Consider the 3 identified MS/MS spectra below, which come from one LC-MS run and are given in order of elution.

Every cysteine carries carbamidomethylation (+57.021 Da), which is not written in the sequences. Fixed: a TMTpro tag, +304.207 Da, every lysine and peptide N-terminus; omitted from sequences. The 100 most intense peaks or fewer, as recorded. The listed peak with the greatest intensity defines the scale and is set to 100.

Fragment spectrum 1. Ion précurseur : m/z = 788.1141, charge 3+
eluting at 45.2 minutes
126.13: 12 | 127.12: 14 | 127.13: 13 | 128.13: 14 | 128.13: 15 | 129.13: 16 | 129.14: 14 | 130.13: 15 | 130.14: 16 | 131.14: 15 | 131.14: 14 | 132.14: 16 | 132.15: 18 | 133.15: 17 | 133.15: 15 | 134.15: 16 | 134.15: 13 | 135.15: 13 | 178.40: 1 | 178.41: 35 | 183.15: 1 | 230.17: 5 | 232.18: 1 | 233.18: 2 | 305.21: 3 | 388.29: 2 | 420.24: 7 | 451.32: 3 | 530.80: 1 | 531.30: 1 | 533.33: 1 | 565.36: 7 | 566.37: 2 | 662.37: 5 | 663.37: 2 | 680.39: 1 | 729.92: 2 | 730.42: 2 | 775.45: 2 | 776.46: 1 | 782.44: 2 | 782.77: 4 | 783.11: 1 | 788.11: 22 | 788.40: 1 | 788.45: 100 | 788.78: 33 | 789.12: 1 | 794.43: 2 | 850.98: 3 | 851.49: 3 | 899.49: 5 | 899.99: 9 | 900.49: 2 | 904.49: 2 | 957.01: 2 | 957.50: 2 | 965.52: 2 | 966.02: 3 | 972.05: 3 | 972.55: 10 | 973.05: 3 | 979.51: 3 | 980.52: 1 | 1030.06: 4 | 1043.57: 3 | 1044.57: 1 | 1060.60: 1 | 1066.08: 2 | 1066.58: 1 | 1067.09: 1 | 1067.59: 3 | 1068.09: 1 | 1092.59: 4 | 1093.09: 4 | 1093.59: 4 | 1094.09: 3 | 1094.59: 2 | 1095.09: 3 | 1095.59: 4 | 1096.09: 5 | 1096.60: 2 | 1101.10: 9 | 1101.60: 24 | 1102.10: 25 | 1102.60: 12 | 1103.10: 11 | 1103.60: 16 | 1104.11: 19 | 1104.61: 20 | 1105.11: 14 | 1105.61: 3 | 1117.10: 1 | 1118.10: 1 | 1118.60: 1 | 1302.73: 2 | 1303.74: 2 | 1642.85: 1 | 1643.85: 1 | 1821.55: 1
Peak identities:
451.32 → y1 +K
565.36 → y2 +N
680.39 → y3 +D
794.43 → y4 +N
979.51 → y6 +GQ
1092.59 → y7 +L
1302.73 → y9 +PI
729.92 → y10^2 +R
850.98 → y12^2 +IE
972.05 → y14^2 +LE
420.24 → b1 +D
533.33 → b2 +L
662.37 → b3 +E
775.45 → b4 +I
904.49 → b5 +E
1060.60 → b6 +R
530.80 → b6^2
899.49 → b13^2
1043.57 → b6-NH3
782.44 → precursor-NH3^3
788.11 → precursor^3
305.21 → cleaved tag
126.13 → reporter
127.12 → reporter
127.13 → reporter
128.13 → reporter
128.13 → reporter
129.13 → reporter
129.14 → reporter
130.13 → reporter
130.14 → reporter
131.14 → reporter
131.14 → reporter
132.14 → reporter
132.15 → reporter
133.15 → reporter
133.15 → reporter
134.15 → reporter
134.15 → reporter
135.15 → reporter
531.30 → b6^2+i
566.37 → y2+i
663.37 → b3+i
730.42 → y10^2+i
776.46 → b4+i
782.77 → precursor-NH3^3+i
783.11 → precursor-NH3^3+2i
851.49 → y12^2+i
899.99 → b13^2+i
900.49 → b13^2+2i
980.52 → y6+i
1044.57 → b6-NH3+i
1093.59 → y7+i
1094.59 → y7+2i
1303.74 → y9+i
Likeliest peptide: DLEIERPILGQNDNK [99%]

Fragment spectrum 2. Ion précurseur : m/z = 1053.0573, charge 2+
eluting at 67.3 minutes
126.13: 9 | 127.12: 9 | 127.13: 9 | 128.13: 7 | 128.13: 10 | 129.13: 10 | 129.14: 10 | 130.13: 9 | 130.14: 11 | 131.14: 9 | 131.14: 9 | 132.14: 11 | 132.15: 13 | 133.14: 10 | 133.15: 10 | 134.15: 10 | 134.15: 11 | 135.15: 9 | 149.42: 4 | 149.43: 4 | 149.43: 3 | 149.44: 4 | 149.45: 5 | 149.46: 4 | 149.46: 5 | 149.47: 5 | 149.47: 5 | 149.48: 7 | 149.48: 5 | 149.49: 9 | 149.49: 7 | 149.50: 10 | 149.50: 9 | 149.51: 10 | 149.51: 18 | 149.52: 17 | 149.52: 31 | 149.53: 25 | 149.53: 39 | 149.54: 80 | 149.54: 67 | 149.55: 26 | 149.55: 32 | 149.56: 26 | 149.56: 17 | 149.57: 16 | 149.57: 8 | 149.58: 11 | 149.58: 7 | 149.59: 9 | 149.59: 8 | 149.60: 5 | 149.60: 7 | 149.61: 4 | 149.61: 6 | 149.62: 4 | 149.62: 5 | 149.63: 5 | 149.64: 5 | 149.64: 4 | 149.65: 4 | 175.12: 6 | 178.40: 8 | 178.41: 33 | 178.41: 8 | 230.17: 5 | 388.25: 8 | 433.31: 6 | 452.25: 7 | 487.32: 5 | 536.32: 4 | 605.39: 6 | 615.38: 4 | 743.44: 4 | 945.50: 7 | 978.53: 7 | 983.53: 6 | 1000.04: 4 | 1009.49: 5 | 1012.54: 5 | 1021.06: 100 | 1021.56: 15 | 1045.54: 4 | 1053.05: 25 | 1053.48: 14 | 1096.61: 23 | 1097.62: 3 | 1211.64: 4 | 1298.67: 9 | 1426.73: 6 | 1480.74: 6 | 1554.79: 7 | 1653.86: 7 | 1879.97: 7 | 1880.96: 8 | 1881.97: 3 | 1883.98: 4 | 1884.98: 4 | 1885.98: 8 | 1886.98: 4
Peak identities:
175.12 → y1 +R
536.32 → y4 +TFL
983.53 → y8
1096.61 → y9 +L
1211.64 → y10 +D
1298.67 → y11 +S
1426.73 → y12 +Q
1554.79 → y13 +Q
1653.86 → y14 +V
452.25 → b1 +M(ox)
1009.49 → b6
487.32 → b2-CH4SO
615.38 → b3-CH4SO
743.44 → b4-CH4SO
945.50 → b6-CH4SO
1021.06 → precursor-CH4SO^2
1053.05 → precursor^2
126.13 → reporter
127.12 → reporter
127.13 → reporter
128.13 → reporter
128.13 → reporter
129.13 → reporter
129.14 → reporter
130.13 → reporter
130.14 → reporter
131.14 → reporter
131.14 → reporter
132.14 → reporter
132.15 → reporter
133.14 → reporter
133.15 → reporter
134.15 → reporter
134.15 → reporter
135.15 → reporter
1021.56 → precursor-CH4SO^2+i
1097.62 → y9+i
Likeliest peptide: M(ox)VQQSDLGQYVTFLR [90%]

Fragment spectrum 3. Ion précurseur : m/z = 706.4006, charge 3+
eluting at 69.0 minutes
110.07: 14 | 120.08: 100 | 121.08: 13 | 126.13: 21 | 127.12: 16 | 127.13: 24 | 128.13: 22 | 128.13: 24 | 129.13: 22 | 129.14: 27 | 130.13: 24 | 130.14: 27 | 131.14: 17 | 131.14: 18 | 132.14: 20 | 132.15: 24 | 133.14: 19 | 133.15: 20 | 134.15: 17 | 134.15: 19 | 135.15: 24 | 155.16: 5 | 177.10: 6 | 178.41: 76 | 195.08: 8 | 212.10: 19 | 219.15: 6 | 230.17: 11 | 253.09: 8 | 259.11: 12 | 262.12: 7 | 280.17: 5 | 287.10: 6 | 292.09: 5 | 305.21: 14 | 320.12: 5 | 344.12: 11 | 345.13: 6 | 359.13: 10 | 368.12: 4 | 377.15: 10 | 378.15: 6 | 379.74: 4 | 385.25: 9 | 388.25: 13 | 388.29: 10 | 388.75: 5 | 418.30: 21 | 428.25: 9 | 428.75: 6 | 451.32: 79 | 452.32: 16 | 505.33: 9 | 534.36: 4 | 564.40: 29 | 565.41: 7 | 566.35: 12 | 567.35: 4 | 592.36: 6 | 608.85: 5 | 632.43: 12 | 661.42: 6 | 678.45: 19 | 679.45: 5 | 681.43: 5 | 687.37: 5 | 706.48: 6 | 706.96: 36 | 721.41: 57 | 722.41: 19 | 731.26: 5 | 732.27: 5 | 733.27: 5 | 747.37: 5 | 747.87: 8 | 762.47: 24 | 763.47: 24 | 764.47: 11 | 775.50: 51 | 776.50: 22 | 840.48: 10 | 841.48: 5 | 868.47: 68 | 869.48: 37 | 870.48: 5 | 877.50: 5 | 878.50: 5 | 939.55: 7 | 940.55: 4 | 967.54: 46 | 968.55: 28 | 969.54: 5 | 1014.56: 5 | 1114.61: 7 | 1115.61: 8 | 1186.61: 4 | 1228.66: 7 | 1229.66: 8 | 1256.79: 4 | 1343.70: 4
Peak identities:
451.32 → y1 +K
564.40 → y2 +I
678.45 → y3 +N
775.50 → y4 +P
388.25 → y4^2
418.30 → b1 +L
505.33 → b2 +S
592.36 → b3 +S
721.41 → b4 +E
868.47 → b5 +F
967.54 → b6 +V
1114.61 → b7 +F
1228.66 → b8 +N
661.42 → y3-NH3
379.74 → y4-NH3^2
840.48 → a5
939.55 → a6
212.10 → int(NP)
262.12 → int(FN)
120.08 → imm(F)
305.21 → cleaved tag
126.13 → reporter
127.12 → reporter
127.13 → reporter
128.13 → reporter
128.13 → reporter
129.13 → reporter
129.14 → reporter
130.13 → reporter
130.14 → reporter
131.14 → reporter
131.14 → reporter
132.14 → reporter
132.15 → reporter
133.14 → reporter
133.15 → reporter
134.15 → reporter
134.15 → reporter
135.15 → reporter
121.08 → imm(F)+i
388.75 → y4^2+i
452.32 → y1+i
565.41 → y2+i
679.45 → y3+i
722.41 → b4+i
776.50 → y4+i
841.48 → a5+i
869.48 → b5+i
870.48 → b5+2i
940.55 → a6+i
968.55 → b6+i
969.54 → b6+2i
1115.61 → b7+i
1229.66 → b8+i
Likeliest peptide: LSSEFVFNNPNIK [99%]

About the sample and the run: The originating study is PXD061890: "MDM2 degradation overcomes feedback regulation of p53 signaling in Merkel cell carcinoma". The biological material was derived from Homo sapiens. For digestion, trypsin was used. Acquired on Orbitrap Fusion Lumos with HCD.